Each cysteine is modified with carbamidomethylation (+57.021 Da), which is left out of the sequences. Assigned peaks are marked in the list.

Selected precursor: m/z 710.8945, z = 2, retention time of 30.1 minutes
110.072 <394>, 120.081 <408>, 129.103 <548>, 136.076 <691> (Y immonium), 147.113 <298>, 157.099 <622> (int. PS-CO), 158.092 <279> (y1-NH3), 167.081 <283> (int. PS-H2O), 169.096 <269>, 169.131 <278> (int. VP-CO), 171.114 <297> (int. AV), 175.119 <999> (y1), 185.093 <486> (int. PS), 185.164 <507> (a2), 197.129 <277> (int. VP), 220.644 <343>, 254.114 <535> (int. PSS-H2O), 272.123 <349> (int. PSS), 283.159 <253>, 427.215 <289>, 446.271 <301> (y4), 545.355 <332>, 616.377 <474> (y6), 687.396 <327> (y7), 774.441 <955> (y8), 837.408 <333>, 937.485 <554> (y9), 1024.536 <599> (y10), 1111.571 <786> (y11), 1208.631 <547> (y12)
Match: LVPSSYSAAVASLR
How sure: very high, 99%
Mods: none; Theoretical neutral mass: 1419.7722 Da; Error: +1.6 ppm; Intensity explained: 75%; Taxon: Mus musculus; Precursor neutral mass: 1419.774 Da; Residues the ladder does not order: L1-V2, A9-V10, A11-L13

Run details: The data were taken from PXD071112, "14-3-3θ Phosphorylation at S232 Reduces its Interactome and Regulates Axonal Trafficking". The sample was obtained from Mus musculus. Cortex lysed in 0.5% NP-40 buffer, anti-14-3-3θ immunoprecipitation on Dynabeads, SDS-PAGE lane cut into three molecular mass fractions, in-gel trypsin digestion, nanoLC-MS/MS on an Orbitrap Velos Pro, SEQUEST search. Sample details: material: cerebral cortex; genotype: 14-3-3θ S232A knock-in; sex: male; time: 3 months of age; extract: anti-14-3-3θ immunoprecipitation. The protease here was trypsin. Acquired on LTQ Orbitrap Velos with HCD.